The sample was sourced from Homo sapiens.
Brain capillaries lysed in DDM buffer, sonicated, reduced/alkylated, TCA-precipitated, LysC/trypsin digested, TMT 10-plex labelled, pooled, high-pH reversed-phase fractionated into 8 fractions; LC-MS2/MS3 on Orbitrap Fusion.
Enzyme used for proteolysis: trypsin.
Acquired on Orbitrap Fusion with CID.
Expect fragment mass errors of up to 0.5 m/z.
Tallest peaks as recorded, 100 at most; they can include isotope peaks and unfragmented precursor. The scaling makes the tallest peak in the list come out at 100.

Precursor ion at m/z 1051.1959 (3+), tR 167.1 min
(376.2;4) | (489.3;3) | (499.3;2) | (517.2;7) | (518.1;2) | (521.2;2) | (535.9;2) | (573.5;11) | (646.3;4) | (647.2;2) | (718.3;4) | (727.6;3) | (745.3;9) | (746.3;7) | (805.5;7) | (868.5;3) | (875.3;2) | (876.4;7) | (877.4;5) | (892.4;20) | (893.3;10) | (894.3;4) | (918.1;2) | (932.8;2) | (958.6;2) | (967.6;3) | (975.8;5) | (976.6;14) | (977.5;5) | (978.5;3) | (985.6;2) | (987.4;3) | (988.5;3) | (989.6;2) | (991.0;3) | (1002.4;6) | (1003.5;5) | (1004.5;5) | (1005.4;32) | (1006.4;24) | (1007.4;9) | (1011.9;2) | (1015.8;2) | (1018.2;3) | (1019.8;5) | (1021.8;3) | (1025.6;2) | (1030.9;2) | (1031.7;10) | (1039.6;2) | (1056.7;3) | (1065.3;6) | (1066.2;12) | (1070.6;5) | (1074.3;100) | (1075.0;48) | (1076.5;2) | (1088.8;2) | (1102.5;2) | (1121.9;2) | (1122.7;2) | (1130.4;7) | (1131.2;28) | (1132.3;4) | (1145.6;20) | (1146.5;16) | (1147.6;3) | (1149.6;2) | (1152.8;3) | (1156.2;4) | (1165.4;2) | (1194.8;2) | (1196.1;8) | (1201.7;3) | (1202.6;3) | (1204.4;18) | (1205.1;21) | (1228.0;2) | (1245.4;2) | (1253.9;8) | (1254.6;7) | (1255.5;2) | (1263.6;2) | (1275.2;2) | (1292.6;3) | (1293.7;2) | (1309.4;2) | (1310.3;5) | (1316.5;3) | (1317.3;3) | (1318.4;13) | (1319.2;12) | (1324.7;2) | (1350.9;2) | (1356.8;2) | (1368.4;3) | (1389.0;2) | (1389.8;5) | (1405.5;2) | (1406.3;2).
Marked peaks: y1 (376.2), y4 (718.3), y5 (805.5), y9 (1145.6), y9^2 (573.5), y10 (1292.6), y15^2 (868.5), y18^2 (1025.6), y19^2 (1074.3), y21^2 (1204.4), y22^2 (1253.9), y23^2 (1318.4), b5 (517.2), b6 (646.3), b7 (745.3), b8 (892.4), b9 (1005.4), b10 (1102.5), b11 (1201.7), b9-NH3 (988.5), b5 iso1 (518.1), b6 iso1 (647.2), b8 iso1 (893.3), b9-NH3 iso1 (989.6), b9 iso1 (1006.4), y9 iso1 (1146.5), y10 iso1 (1293.7)
Possible sequences:
* [Acetyl]-SSSNVEVFIPVSQGNTNGFPATASNDLK[TMT6plex] | confident, 99%
Modified residues: acetylation on the N-terminus and a TMT 6/10/11-plex tag on K28; Monoisotopic mass: 3150.5672 Da; Error: -0.4 ppm; Share of listed intensity explained: 48%; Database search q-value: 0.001; Protein: Broad substrate specificity ATP-binding cassette transporter ABCG2 (ABCG2, Q9UNQ0); Location: 2-29; Organism: Homo sapiens; Stretches of unproven order: S1-V5, S12-Q13, G14-G18, P20-A23, N25-L27